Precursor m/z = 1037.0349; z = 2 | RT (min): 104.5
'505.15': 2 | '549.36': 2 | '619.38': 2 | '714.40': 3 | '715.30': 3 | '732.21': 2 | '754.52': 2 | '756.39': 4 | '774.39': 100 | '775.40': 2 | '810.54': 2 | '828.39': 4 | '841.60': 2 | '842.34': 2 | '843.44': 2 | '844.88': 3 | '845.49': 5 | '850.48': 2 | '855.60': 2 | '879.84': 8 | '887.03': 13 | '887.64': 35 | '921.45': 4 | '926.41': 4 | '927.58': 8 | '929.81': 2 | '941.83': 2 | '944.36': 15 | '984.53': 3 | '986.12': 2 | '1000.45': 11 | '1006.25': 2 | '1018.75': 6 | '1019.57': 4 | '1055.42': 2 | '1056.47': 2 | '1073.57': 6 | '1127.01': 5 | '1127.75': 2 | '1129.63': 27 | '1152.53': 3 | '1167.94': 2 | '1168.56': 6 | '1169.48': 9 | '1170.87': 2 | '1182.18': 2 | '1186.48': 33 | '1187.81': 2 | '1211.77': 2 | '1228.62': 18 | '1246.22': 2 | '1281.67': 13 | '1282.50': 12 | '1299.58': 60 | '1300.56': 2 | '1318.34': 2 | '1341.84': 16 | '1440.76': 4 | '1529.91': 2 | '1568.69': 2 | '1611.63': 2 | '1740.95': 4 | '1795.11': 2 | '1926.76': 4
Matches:
1. AFNGDQVIVELLPQSEWK - 0.99
Mods: none
Elemental formula: C95H145N23O29
Precursor error: -1.3 ppm
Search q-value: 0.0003
Protein match: Exosome complex exonuclease DIS3 (DIS3, Q08162)
Location: 310-327
Taxon: Saccharomyces cerevisiae
Observed mass: 2072.055 Da
Peaks accounted for: 714.40 = b7-H2O, 715.30 = b7-NH3, 756.39 = y6-H2O, 774.39 = y6, 775.40 = y6 isotope, 828.39 = b8-NH3, 845.49 = b8, 887.64 = y7, 926.41 = b9-H2O, 927.58 = b9-NH3, 944.36 = b9, 1000.45 = y8, 1056.47 = b10-NH3, 1073.57 = b10, 1129.63 = y9, 1168.56 = b11-H2O, 1169.48 = b11-NH3, 1186.48 = b11, 1228.62 = y10, 1281.67 = b12-H2O, 1282.50 = b12-H2O isotope, 1299.58 = b12, 1300.56 = b12 isotope, 1341.84 = y11, 1440.76 = y12, 1611.63 = b15, 1926.76 = b17

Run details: The sample is from Saccharomyces cerevisiae. Conditions of this sample: material: daughter cells; treatment: alpha-factor synchronization; time: one cell cycle after G1 release; fraction: fraction 3. Protein digestion was performed with trypsin. The experiment used LTQ Orbitrap as its mass spectrometer. Fragment tolerance: 0.5 m/z.